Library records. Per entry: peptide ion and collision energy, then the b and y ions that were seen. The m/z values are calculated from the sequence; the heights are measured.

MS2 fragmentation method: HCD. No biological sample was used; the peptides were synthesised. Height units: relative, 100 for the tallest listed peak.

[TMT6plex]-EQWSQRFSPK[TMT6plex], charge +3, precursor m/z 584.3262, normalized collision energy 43
237.168 15 y2^2
280.684 2 y3^2
359.213 47 b1
376.276 45 y1
432.269 3 y5^2
473.328 100 y2
487.271 63 b2
496.298 4 y6^2
522.775 14 b6^2
539.814 4 y7^2
560.361 30 y3
596.309 2 b7^2
632.854 5 y8^2
639.825 4 b8^2
673.351 29 b3
696.883 12 y9^2
707.429 25 y4
760.383 20 b4
888.441 10 b5
1264.700 2 y8

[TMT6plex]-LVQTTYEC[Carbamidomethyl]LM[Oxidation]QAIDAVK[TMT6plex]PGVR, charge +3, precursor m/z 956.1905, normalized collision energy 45
175.119 39 y1
331.209 4 y3
343.254 100 b1
428.262 60 y4
442.323 72 b2
478.316 30 y7^2
570.381 67 b3
671.429 42 b4
772.477 61 b5
785.519 12 y5
884.588 9 y6
935.540 24 b6
955.625 55 y7
1064.583 37 b7
1070.652 22 y8
1183.736 12 y9
1224.613 8 b8
1254.773 12 y10

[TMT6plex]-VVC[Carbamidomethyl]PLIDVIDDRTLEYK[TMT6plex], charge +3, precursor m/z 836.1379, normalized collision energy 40
329.239 100 b1
376.276 35 y1
428.307 58 b2
519.811 56 y6^2
539.339 40 y2
577.324 87 y7^2
588.338 73 b3
634.838 4 y8^2
668.382 24 y3
685.390 5 b4
691.380 4 y9^2
740.914 52 y10^2
781.466 20 y4
798.474 39 b5
812.950 3 b12^2
854.970 5 y12^2
863.474 3 b13^2
882.513 29 y5
911.559 14 b6
960.038 33 y14^2
984.537 4 b15^2
1026.586 46 b7
1038.615 11 y6
1040.053 19 y15^2
1089.588 15 y16^2
1125.654 8 b8
1153.641 19 y7
1238.738 3 b9
1268.668 5 y8
1353.765 9 b10
1381.752 6 y9
1468.792 3 b11
1480.821 8 y10
1595.848 8 y11
1708.932 4 y12
1822.016 1 y13
1919.069 5 y14

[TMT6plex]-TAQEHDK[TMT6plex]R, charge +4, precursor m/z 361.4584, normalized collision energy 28
175.119 23 y1
262.159 22 y4^3
266.692 100 y2^2
324.206 41 y3^2
331.218 55 b1
392.735 52 y4^2
398.711 3 b5^2
402.255 54 b2
456.225 5 b6^2
457.256 28 y5^2
521.286 8 y6^2
530.314 21 b3
532.377 3 y2
556.804 5 y7^2
659.356 10 b4

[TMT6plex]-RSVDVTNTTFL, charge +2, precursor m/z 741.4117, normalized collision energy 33
132.102 3 y1
279.170 44 y2
380.218 3 y3
386.271 3 b1
393.737 4 b5^2
444.261 7 b6^2
473.303 1 b2
481.266 1 y4
501.283 30 b7^2
551.806 57 b8^2
602.330 100 b9^2
675.864 45 b10^2
687.399 27 b4
786.467 7 b5
887.515 4 b6
1001.558 10 b7
1102.605 8 b8
1203.653 13 b9
1350.721 1 b10